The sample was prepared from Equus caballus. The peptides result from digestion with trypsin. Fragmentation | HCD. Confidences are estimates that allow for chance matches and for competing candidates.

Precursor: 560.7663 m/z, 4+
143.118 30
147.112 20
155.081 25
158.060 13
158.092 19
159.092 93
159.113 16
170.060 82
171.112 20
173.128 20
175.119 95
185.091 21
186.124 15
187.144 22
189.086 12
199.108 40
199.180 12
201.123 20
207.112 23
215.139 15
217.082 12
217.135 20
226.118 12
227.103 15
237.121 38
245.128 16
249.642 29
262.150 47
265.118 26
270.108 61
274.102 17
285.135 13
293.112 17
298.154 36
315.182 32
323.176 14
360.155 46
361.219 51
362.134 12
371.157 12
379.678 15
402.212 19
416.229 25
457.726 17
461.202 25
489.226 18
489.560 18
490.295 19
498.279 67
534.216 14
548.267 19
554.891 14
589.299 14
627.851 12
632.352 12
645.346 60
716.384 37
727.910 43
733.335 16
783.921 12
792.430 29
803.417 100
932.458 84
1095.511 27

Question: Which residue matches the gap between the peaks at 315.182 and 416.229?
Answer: Delta = 101.047; match: threonine (T) (residue mass 101.048).

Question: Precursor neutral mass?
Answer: Applying (m/z − 1.00728) × 4 yields 2239.036 Da.

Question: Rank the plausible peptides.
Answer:
1) WKTPFDPGDTYESAFHVSR (near certain)

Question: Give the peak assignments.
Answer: 155.081 -> internal PG, 158.092 -> b2 2+, 159.092 -> imm W, 171.112 -> internal TP-CO, 175.119 -> y1, 189.086 -> internal DT-CO, 199.108 -> internal TP, 217.082 -> internal DT, 217.135 -> internal PF-CO, 237.121 -> internal TY-CO, 245.128 -> internal PF, 249.642 -> y4 2+, 262.150 -> y2, 265.118 -> internal TY, 270.108 -> internal DPG, 274.102 -> internal GDT, 285.135 -> internal FH, 293.112 -> internal YE, 298.154 -> b2-NH3, 315.182 -> b2, 323.176 -> y5 2+, 360.155 -> internal PFD, 361.219 -> y3, 371.157 -> internal PGDT, 379.678 -> b6-NH3 2+, 402.212 -> y7 2+, 416.229 -> b3, 457.726 -> y8-H2O 2+, 461.202 -> internal TPFD, 489.226 -> y13 3+, 489.560 -> y13 3+ 13C, 498.279 -> y4, 534.216 -> internal PGDTY, 548.267 -> y9 2+, 645.346 -> y5, 716.384 -> y6, 733.335 -> y13 2+, 803.417 -> y7, 932.458 -> y8, 1095.511 -> y9

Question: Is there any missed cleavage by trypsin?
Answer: 1 (after K2).

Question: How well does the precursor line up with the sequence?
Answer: m/z calculated: 560.7656. Resulting error: +1.2 ppm.